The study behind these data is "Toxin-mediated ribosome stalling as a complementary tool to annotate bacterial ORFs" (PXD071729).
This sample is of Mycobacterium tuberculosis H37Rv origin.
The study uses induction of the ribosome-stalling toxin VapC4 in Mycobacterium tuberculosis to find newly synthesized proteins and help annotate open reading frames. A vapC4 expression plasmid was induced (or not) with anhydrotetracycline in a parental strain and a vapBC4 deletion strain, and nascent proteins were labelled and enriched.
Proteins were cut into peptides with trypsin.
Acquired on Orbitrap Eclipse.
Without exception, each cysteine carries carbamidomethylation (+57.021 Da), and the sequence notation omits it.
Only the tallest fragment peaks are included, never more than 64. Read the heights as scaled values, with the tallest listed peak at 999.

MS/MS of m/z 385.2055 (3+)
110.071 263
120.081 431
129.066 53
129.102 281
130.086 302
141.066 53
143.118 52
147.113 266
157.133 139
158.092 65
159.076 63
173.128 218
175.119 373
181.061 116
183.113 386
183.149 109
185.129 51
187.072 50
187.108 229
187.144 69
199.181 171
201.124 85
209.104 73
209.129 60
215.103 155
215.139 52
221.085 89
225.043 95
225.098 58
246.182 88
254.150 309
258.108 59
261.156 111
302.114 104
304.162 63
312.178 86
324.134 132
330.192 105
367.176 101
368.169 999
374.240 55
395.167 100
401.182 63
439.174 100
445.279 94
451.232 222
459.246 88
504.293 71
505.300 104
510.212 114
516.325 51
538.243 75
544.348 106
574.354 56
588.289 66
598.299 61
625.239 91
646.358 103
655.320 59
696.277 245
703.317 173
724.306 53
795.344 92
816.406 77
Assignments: 147.113 -> y1, 246.182 -> y2, 173.128 -> y3++, 646.358 -> y5, 185.129 -> b2, 129.102 -> y1-H2O, 130.086 -> y1-NH3, 157.133 -> a2, 110.071 -> imm(H)
Likeliest peptide: LADAHWDVVK
How sure: 0.99
Modifications: none
Calculated monoisotopic mass: 1152.5928 Da
Looks chimeric with: QNPLDEFHR [z=3] - 175.119 -> y1, 312.178 -> y2, 459.246 -> y3, 588.289 -> y4, 703.317 -> y5, 816.406 -> y6